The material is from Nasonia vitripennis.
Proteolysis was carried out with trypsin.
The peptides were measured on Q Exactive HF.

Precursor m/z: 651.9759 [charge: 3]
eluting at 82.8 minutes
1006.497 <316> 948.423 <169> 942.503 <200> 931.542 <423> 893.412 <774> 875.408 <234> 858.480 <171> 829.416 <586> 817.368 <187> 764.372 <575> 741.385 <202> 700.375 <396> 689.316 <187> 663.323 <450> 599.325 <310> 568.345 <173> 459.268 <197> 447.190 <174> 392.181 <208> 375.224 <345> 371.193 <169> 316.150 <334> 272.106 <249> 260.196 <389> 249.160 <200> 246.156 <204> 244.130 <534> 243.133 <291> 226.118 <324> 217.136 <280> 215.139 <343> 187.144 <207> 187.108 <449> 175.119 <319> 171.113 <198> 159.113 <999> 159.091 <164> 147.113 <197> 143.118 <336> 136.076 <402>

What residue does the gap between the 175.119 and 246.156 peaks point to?
For a gap of 71.037, the match is alanine (A), with residue mass 71.037.

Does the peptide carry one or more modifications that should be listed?
Yes. The peptide carries the following: oxidation on M13.

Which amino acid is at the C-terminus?
R (arginine).

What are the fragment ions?
175.119 = y1 +R; 246.156 = y2 +A; 459.268 = y4 +NV; 663.323 = y6 +GM[+15.9949]; 764.372 = y7 +T; 893.412 = y8 +E; 1006.497 = y9 +I; 187.108 = b2 +SV; 316.150 = b3 +E; 447.190 = b4 +M; 689.316 = b6 +LE; 817.368 = b7 +Q; 948.423 = b8 +M; 599.325 = y6-CH4SO; 700.375 = y7-CH4SO; 829.416 = y8-CH4SO; 875.408 = y8-H2O; 942.503 = y9-CH4SO; 159.113 = a2; 143.118 = int(VA-CO); 171.113 = int(VA); 215.139 = int(LE-CO); 243.133 = int(LE); 371.193 = int(LEQ)

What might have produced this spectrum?
SVEMLEQMIETGM[+15.9949]NVAR
Confidence: very strong, 99%
Runners-up: none close

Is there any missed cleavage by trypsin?
None present.

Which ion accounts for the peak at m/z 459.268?
mz=459.268; ion=y4; description=the last 4 residues (NVAR), charge 1+

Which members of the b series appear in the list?
b2, b3, b4, b6, b7 and b8.

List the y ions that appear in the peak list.
y1, y2, y4, y6, y7, y8 and y9.